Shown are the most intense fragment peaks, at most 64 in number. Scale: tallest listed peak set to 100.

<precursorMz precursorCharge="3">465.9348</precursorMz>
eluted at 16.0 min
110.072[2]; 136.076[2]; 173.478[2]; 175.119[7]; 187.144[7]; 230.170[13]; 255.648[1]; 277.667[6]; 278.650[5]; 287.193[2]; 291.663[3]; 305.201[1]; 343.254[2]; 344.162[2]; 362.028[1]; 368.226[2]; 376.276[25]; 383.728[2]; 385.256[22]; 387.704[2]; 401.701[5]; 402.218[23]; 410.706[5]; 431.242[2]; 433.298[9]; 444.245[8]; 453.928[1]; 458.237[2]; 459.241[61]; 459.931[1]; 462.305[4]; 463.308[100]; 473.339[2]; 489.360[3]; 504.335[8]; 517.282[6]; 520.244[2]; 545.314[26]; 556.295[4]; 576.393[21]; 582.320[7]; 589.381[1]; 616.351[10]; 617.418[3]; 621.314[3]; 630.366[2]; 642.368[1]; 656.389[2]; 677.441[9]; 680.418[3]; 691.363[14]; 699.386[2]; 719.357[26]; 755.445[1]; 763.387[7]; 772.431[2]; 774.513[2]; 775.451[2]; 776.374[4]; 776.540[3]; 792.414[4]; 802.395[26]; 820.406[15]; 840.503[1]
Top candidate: [+229.1629]-GN[+0.9840]GPYTISK[+229.1629] 0.99
Modifications: a TMT 6/10/11-plex tag on the N-terminus, deamidation on N2 and a TMT 6/10/11-plex tag on K9 | Calculated monoisotopic mass: 1394.7811 Da | Error: +1.0 ppm | Share of listed intensity explained: 64% | Bond coverage: 8 of 8 | Organism: Chlamydomonas reinhardtii | Precursor neutral mass: 1394.783 Da | Stretches of unproven order: none
Peak labels:
y2: 463.308
b3: 459.241
b5: 719.357
b6-H2O: 802.395
y1: 376.276
b2: 402.218
y3: 576.393
b6: 820.406
a5: 691.363
cleaved tag: 230.170
y4: 677.441
a6: 792.414
b4: 556.295
a3: 431.242
Y immonium: 136.076
b1: 287.193
y5: 840.503
p-H2O^3+: 459.931

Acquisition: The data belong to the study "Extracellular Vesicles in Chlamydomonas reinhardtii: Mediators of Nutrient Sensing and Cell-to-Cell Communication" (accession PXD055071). Organism(s): Chlamydomonas reinhardtii. Conditions of this sample: material: extracellular vesicles from culture medium. Peptides were generated by digestion with trypsin. Mass spectrometer: Orbitrap Fusion. Fragmentation method: HCD.